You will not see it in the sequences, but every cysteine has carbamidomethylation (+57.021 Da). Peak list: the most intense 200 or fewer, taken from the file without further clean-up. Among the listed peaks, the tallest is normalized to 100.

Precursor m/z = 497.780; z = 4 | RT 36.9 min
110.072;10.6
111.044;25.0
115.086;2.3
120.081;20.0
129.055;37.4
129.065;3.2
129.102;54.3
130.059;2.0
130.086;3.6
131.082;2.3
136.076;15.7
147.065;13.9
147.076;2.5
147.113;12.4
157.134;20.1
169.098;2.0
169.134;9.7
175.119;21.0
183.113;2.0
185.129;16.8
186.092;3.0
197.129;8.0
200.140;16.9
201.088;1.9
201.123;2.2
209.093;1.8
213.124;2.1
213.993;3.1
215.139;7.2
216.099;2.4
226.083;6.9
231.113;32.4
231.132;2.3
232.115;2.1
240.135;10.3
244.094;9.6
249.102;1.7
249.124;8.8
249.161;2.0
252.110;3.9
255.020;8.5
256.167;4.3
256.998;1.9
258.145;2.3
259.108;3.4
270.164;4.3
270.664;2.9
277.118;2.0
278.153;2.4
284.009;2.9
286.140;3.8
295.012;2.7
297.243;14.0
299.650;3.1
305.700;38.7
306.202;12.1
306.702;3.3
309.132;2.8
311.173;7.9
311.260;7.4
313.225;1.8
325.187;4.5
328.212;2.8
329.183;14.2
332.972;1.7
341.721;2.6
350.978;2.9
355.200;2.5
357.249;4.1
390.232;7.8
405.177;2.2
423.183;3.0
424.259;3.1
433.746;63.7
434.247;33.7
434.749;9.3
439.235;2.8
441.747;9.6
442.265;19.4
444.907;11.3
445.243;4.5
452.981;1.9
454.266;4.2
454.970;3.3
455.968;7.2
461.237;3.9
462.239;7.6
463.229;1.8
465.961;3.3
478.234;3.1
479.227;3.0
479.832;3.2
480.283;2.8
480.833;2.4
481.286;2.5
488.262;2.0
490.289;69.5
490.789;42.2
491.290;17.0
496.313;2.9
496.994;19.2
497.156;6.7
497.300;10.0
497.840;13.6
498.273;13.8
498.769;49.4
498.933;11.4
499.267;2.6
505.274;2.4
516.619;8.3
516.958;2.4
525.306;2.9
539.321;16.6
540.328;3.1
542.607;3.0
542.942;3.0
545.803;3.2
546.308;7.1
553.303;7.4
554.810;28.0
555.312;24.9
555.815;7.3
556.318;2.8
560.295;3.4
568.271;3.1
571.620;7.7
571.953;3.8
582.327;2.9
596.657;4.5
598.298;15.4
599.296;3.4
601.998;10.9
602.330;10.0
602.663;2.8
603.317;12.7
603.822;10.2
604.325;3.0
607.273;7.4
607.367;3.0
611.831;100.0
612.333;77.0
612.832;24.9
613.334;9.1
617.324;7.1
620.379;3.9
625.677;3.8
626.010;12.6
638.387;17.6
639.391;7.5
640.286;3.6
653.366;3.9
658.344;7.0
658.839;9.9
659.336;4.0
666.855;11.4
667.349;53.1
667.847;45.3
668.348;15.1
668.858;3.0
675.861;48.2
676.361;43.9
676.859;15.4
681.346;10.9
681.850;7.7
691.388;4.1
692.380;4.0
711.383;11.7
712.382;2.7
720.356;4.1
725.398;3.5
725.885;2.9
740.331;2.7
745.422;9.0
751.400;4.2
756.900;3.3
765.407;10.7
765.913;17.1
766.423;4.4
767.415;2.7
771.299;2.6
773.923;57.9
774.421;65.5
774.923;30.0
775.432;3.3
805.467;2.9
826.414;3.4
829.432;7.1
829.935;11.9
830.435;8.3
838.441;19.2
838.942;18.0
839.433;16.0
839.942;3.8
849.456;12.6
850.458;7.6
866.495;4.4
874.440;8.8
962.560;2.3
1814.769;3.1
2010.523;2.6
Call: LAKEPVQNEISATYIRR
How sure: 99%
Theoretical neutral mass: 1987.0851 Da
Share of listed intensity explained: 61%
Bond coverage: 13 of 16
Observed mass: 1987.091 Da
Ion assignments:
175.119 → y1
607.367 → y4
390.232 → y6^2
866.495 → y7
433.746 → y7^2
490.289 → y8^2
554.810 → y9^2
611.831 → y10^2
675.861 → y11^2
725.398 → y12^2
773.923 → y13^2
838.441 → y14^2
601.998 → y15^3
625.677 → y16^3
185.129 → b2
313.225 → b3
442.265 → b4
539.321 → b5
270.164 → b5^2
638.387 → b6
505.274 → b9^2
691.388 → y5-NH3
849.456 → y7-NH3
545.803 → y9-H2O^2
603.317 → y10-NH3^2
666.855 → y11-H2O^2
667.349 → y11-NH3^2
765.407 → y13-NH3^2
829.935 → y14-NH3^2
424.259 → b4-H2O
213.124 → b4-NH3^2
620.379 → b6-H2O
553.303 → b10-NH3^2
157.134 → a2
169.134 → PV-CO internal
183.113 → IS-H2O internal
197.129 → PV internal
200.140 → AK internal
201.123 → IS internal
216.099 → NE-CO internal
226.083 → NE-H2O internal
240.135 → KE-H2O internal
244.094 → NE internal
258.145 → KE internal
311.173 → AKE-H2O internal
325.187 → PVQ internal
329.183 → AKE internal
355.200 → KEP internal
454.266 → KEPV internal
568.271 → PVQNE internal
136.076 → Y immonium
270.664 → b5^2 isotope
434.247 → y7^2 isotope
434.749 → y7^2 2nd isotope
490.789 → y8^2 isotope
491.290 → y8^2 2nd isotope
540.328 → b5 isotope
555.312 → y9^2 isotope
555.815 → y9^2 2nd isotope
556.318 → y9^2 3rd isotope
602.330 → y15^3 isotope
602.663 → y15^3 2nd isotope
603.822 → y10-NH3^2 isotope
604.325 → y10-NH3^2 2nd isotope
612.333 → y10^2 isotope
612.832 → y10^2 2nd isotope
613.334 → y10^2 3rd isotope
639.391 → b6 isotope
667.847 → y11-NH3^2 isotope
668.348 → y11-NH3^2 2nd isotope
676.361 → y11^2 isotope
676.859 → y11^2 2nd isotope
765.913 → y13-NH3^2 isotope
774.421 → y13^2 isotope
774.923 → y13^2 2nd isotope
775.432 → y13^2 3rd isotope
830.435 → y14-NH3^2 isotope
838.942 → y14^2 isotope
850.458 → y7-NH3 isotope

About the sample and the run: The sample was obtained from Homo sapiens. Fragment ions were generated by HCD.